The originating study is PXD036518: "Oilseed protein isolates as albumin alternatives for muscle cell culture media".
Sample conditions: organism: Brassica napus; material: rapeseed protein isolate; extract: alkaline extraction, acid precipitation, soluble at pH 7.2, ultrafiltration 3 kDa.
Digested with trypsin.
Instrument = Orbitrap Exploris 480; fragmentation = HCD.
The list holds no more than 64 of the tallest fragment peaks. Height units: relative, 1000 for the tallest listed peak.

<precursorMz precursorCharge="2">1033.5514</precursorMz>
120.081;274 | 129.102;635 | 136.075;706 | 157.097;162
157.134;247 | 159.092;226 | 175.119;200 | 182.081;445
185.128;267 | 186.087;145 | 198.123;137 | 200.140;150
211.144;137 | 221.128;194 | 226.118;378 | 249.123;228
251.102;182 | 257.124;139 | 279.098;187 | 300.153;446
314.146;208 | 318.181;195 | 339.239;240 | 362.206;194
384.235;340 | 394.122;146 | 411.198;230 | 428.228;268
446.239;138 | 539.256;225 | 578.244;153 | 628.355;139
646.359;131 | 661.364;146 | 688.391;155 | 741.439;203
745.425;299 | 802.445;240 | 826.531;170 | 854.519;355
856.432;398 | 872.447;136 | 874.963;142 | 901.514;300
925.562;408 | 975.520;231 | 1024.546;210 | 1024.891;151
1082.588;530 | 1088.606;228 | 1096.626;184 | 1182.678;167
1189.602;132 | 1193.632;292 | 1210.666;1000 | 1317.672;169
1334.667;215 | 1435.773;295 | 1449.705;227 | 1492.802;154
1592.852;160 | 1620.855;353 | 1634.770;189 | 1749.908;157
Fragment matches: 120.08 imm. F, 159.09 imm. W, 200.14 a(2), 314.15 int QGQ, 318.18 y(2), 384.24 b(3), 411.20 int PQGQ, 428.23 y(3)-H2O, 446.24 y(3), 539.26 int PQGQQ, 628.36 b(5), 741.44 b(6), 826.53 a(7), 854.52 b(7), 856.43 y(7), 874.96 b(16)++, 925.56 b(8), 1024.55 p-H2O++, 1096.63 b(10), 1182.68 a(11), 1193.63 b(11)-NH3, 1210.67 b(11), 1435.77 b(13), 1492.80 b(14), 1592.85 a(15), 1620.86 b(15)
Peptide: NLRPFLLAGNNPQGQQWL
Certainty: 0.50
Could also be: NLRPFLIAGNNPQGQQWL (prob. 0.50)
The I/L forms fit the peaks equally well.